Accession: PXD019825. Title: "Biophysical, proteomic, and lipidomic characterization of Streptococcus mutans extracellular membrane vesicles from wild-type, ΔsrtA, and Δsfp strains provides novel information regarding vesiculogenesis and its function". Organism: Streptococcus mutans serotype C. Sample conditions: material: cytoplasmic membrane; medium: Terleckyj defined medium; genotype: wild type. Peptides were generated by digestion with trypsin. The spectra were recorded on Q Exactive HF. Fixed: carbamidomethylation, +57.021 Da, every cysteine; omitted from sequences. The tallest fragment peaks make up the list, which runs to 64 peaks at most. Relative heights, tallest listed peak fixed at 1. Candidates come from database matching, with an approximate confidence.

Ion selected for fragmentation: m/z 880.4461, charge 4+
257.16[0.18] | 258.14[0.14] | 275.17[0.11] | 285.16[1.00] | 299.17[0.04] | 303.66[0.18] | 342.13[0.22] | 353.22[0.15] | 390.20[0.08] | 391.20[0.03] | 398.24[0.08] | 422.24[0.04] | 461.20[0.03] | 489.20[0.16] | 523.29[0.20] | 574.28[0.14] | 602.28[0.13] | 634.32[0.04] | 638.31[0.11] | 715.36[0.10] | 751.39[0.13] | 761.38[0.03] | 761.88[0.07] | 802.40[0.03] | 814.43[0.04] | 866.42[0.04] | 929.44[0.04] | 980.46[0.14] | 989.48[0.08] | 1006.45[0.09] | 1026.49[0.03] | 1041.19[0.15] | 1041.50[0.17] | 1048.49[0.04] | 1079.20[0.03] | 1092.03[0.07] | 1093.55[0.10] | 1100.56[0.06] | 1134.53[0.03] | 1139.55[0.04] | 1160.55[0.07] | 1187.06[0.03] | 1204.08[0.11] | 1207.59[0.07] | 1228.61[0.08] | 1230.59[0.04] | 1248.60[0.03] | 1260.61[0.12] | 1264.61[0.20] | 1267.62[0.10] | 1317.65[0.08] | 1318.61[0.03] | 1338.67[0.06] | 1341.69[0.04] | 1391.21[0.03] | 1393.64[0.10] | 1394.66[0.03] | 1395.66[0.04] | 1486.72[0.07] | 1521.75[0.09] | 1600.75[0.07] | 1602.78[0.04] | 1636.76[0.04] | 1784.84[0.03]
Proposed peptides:
  ANVLPDEFLLSHSLQAFDKEGNLNDLDTFQK 0.90
Modifications: none; Elemental formula: C157H240N40O52; Precursor mass error: +5.3 ppm; Protein: NAD(P)H-dependent oxidoreductase (IGS65_002800, A0AAX1K3X4)
Interpreted peaks:
- 275.17: y2
- 422.24: y3
- 523.29: y4
- 638.31: y5
- 751.39: y6
- 866.42: y7
- 980.46: y8
- 1093.55: y9
- 1207.59: y10
- 1264.61: y11
- 1393.64: y12
- 1521.75: y13
- 761.38: y13^2+
- 1636.76: y14
- 1092.03: y19^2+
- 1160.55: y20^2+
- 1204.08: y21^2+
- 1260.61: y22^2+
- 285.16: b3
- 398.24: b4
- 258.14: y2-17
- 257.16: a3
- 342.13: internal PDE
- 390.20: internal EFL
- 391.20: internal FDK
- 489.20: internal PDEF
- 602.28: internal PDEFL
- 715.36: internal PDEFLL